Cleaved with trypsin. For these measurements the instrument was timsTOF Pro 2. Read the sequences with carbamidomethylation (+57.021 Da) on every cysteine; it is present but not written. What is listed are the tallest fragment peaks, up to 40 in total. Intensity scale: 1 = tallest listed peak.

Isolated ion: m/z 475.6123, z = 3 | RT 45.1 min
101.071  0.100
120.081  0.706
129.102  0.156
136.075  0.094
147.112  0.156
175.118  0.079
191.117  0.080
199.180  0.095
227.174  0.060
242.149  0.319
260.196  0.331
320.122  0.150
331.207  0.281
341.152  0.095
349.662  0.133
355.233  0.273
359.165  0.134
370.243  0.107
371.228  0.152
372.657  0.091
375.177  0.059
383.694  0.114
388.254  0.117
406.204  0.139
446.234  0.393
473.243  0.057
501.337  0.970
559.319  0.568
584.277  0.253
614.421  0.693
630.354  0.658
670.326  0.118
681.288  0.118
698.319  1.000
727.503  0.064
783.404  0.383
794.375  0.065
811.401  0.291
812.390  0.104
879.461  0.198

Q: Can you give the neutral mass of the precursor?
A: Applying (m/z − 1.00728) × 3 yields 1423.815 Da.

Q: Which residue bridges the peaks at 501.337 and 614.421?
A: The spacing of 113.084 matches leucine or isoleucine (L/I), whose residue mass is 113.084.

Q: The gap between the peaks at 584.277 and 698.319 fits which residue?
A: Gap of 114.042 observed, consistent with residue mass 114.043 for asparagine (N).

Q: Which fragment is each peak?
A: 147.11 y(1)+; 260.20 y(2)+; 388.25 y(3)+; 501.34 y(4)+; 614.42 y(5)+; 727.50 y(6)+; 359.17 b(3)+; 584.28 b(5)+; 698.32 b(6)+; 349.66 b(6)++; 811.40 b(7)+; 406.20 b(7)++; 129.10 y(1)-H2O+; 370.24 y(3)-H2O+; 371.23 y(3)-NH3+; 341.15 b(3)-H2O+; 681.29 b(6)-NH3+; 794.38 b(7)-NH3+; 670.33 a(6)+; 783.40 a(7)+; 199.18 internal LI-CO; 227.17 internal LI; 242.15 internal LQ; 355.23 internal ILQ; 101.07 immonium Q

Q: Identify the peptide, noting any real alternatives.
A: SDRPQNLILQIK 0.99
Probably co-isolated: GDFAIDVGR, 2+, precursor 475.24. Ions: 175.12 y(1)+; 320.12 b(3)+; 331.21 y(3)+; 446.23 y(4)+; 559.32 y(5)+; 630.35 y(6)+